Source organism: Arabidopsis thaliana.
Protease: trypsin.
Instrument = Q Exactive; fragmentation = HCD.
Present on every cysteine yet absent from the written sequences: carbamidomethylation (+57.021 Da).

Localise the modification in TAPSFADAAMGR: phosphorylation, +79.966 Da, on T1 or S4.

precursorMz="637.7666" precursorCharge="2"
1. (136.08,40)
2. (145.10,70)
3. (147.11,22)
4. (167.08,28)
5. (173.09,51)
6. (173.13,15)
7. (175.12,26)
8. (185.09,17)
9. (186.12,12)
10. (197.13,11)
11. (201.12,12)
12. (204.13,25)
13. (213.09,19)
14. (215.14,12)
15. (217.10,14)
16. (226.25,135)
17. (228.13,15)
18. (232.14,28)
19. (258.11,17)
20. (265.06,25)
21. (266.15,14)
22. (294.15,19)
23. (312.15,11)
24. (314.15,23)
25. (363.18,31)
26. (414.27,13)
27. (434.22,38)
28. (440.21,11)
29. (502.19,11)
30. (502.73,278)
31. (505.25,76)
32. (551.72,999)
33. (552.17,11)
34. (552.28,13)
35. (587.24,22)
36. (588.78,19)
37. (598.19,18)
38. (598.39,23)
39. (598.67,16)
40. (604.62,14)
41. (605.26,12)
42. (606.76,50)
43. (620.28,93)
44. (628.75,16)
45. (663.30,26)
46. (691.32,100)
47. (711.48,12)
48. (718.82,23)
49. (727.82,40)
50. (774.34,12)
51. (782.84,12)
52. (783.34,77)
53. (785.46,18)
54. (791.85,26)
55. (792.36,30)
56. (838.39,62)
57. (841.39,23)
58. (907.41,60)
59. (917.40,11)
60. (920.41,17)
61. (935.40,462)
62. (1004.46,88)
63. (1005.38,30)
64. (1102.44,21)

It is on S4, making the peptide TAPS(ph)FADAAMGR. ion(s): b2 at 173.09, y10(2+) at 551.72 and y9 at 1005.38 | fits: S4 | does not fit: T1.

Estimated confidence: 0.99
Labelled peaks: 551.72 -> y10(2+); 502.73 -> y10-H3PO4(2+); 691.32 -> y7; 620.28 -> y6; 1004.46 -> y10-H3PO4; 505.25 -> y5; 145.10 -> a2; 838.39 -> y8; 907.41 -> y9-H3PO4; 173.09 -> b2; 434.22 -> y4; 363.18 -> y3; 1005.38 -> y9; 232.14 -> y2; 175.12 -> y1; 265.06 -> int PS(ph); 587.24 -> y11(2+); 1102.44 -> y10; 588.78 -> precursor-H3PO4(2+); 598.19 -> int PS(ph)FAD; 258.11 -> int ADA; 628.75 -> precursor-H2O(2+)